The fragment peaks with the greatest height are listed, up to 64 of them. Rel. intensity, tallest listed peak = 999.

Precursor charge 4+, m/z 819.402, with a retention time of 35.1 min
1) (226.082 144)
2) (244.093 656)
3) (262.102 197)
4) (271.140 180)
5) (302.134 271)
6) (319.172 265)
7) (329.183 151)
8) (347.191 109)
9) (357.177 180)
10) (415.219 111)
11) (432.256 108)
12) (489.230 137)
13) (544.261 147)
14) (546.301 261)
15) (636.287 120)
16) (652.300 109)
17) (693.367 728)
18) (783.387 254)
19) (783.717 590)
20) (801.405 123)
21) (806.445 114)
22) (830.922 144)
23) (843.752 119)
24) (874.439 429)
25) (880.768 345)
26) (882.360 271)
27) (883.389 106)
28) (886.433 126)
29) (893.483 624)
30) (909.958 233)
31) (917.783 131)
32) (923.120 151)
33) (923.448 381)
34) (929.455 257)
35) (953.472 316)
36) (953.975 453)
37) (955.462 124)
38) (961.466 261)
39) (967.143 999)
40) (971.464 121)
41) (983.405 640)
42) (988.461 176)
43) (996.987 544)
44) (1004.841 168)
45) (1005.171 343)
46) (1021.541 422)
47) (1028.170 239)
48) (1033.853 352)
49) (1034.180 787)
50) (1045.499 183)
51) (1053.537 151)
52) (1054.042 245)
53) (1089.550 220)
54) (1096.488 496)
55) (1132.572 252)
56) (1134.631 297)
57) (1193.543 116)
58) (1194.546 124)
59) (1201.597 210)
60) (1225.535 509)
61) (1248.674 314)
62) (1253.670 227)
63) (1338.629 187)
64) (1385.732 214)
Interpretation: SSSLNQQGAHSALSSASTSSHNLQSIFNIGSR via the M+1 peak (confidence 0.90)
PTMs: none
Calculated mass: 3272.5770 Da
Matched intensity: 59%
Cleavages seen: 23 of 31
Source protein: Matrin-3 (MATR3, P43243)
Taxon: Homo sapiens
Stretches of unproven order: G8-H10, S11-A12, T18-S20, G30-R32
Fragment ions:
m/z 244.093: b3-H2O
m/z 262.102: b3
m/z 319.172: y3
m/z 329.183: internal LQS
m/z 347.191: y6^2
m/z 357.177: b4-H2O
m/z 432.256: y4
m/z 489.230: b5
m/z 546.301: y5
m/z 693.367: y6
m/z 806.445: y7
m/z 830.922: y15^2
m/z 843.752: y25^3
m/z 874.439: y16^2
m/z 886.433: y26^3
m/z 893.483: y8
m/z 909.958: y17^2
m/z 953.472: y18^2
m/z 953.975: y18^2 iso1
m/z 967.143: y28^3
m/z 988.461: y19-NH3^2
m/z 996.987: y19^2
m/z 1004.841: y29^3
m/z 1005.171: y29^3 iso1
m/z 1021.541: y9
m/z 1033.853: y30^3
m/z 1034.180: y30^3 iso1
m/z 1053.537: y20^2
m/z 1054.042: y20^2 iso1
m/z 1132.572: y22^2
m/z 1134.631: y10
m/z 1248.674: y11
m/z 1385.732: y12

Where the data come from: The biological source of the sample is Homo sapiens. Recorded for this sample: run type: fraction series; strain: Hep3B; material: cells; health: hepatocellular carcinoma; method: Q Exactive, data-dependent LC-MS/MS; fraction: fraction 17. Fragmentation = HCD.